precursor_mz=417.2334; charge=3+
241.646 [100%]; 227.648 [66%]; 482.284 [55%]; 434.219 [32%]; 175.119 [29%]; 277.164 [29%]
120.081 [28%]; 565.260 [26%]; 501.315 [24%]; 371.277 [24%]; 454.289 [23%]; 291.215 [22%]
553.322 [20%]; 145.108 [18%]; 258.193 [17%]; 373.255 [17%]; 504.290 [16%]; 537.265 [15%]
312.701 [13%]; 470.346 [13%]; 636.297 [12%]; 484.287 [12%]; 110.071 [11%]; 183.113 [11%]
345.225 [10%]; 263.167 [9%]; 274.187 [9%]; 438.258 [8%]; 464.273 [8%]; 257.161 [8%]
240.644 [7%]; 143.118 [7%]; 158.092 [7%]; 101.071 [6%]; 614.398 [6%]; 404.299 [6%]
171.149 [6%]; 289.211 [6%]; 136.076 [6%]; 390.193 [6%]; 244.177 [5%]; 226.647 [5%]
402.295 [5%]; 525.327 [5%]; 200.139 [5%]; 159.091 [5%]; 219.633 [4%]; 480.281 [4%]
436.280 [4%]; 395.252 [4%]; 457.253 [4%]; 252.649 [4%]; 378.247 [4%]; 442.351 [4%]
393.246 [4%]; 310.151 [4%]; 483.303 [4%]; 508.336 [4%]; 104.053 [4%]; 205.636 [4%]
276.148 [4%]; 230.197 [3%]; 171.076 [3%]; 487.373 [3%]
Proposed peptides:
1. [+144.1021]-MTGMALQVVR	very strong, 99%
Mods: an iTRAQ 4-plex tag on the N-terminus
Formula: C50[13C]3H96N15[15N]O14S2
Precursor error: -1.6 ppm
Explained intensity: 28%
Taxon: Mus musculus
Ion assignments: 175.119 is y1, 274.187 is y2, 373.255 is y3, 501.315 is y4, 614.398 is y5, 276.148 is b1, 434.219 is b3, 565.260 is b4, 636.297 is b5, 158.092 is y1-NH3, 257.161 is y2-NH3, 483.303 is y4-H2O, 484.287 is y4-NH3, 537.265 is a4, 101.071 is Imm-Q, 104.053 is Imm-M, 145.108 is whole tag

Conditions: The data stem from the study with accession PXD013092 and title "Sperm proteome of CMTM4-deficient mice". The analysed material came from Mus musculus. Sample conditions: material: sperm; itraq mix: Cmtm4 knockout and wild type. The protein sample was treated with trypsin for digestion. Instrument: Q Exactive.